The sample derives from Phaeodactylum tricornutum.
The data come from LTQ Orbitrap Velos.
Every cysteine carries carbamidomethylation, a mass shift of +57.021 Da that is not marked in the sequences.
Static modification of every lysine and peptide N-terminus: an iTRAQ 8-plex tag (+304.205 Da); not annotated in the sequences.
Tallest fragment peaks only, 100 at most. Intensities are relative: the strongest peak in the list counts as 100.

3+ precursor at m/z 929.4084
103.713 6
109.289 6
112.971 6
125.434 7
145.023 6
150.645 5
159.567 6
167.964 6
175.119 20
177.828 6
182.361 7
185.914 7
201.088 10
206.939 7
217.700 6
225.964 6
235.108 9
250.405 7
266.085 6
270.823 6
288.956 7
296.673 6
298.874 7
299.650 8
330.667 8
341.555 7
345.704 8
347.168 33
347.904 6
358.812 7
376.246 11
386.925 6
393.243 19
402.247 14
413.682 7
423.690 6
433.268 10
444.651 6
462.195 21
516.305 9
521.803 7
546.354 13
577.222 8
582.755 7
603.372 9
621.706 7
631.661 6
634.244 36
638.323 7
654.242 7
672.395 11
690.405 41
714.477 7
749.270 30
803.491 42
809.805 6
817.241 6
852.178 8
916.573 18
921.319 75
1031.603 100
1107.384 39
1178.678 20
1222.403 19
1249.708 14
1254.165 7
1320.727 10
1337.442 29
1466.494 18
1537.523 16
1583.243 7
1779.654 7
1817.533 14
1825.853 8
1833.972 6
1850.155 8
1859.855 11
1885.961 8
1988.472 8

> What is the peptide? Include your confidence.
{"AGIGSILDFAAEDDGEGDDGDDGDR": "secure"}

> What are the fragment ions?
175.119: y1, 201.088: AE internal, 347.168: y3, 376.246: b1, 433.268: b2, 462.195: y4, 546.354: b3, 577.222: y5, 603.372: b4, 634.244: y6, 672.395: b5-H2O, 690.405: b5, 749.270: y7, 803.491: b6, 916.573: b7, 921.319: y9, 1031.603: b8, 1107.384: y11, 1178.678: b9, 1222.403: y12, 1249.708: b10, 1320.727: b11, 1337.442: y13, 1466.494: y14, 1537.523: y15

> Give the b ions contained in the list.
b1, b2, b3, b4, b5, b6, b7, b8, b9, b10 and b11.

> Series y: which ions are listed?
y1, y3, y4, y5, y6, y7, y9, y11, y12, y13, y14 and y15.

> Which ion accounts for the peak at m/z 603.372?
That's b4 at m/z 603.372, in other words the first 4 residues (AGIG), charge 1+.

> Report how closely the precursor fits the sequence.
Since the calculated m/z is 929.4108, the error works out to -2.6 ppm.